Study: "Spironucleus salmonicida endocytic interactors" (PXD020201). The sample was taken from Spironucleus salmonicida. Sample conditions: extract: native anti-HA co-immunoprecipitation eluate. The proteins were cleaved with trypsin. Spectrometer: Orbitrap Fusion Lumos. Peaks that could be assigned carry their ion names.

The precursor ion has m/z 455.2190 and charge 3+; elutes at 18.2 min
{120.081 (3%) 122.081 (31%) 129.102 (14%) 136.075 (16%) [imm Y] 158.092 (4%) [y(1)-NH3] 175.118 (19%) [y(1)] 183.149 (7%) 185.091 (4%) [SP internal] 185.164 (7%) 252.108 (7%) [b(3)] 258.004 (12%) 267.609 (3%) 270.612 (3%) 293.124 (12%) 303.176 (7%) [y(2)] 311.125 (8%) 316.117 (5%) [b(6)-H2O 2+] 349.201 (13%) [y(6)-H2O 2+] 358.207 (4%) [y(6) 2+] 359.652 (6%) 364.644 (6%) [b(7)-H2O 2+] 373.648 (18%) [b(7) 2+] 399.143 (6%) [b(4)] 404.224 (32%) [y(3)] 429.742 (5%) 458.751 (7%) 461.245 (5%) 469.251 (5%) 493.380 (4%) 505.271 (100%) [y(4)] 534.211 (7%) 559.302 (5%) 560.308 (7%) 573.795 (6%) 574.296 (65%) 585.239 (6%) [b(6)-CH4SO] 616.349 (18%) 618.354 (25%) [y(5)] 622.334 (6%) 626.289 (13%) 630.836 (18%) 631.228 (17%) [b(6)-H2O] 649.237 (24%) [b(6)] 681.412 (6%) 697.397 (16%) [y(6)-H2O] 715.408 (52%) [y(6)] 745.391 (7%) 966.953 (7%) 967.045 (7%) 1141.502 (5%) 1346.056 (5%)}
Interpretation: GGHM[Oxidation]YSPLTTQR
Chance of being right: 0.99
Calculated monoisotopic mass: 1362.6350 Da; Mass error: +0.1 ppm; Share of listed intensity explained: 55%; Bonds covered: 8 of 11; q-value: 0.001; Protein's organism: Spironucleus salmonicida; Precursor neutral mass: 1362.635 Da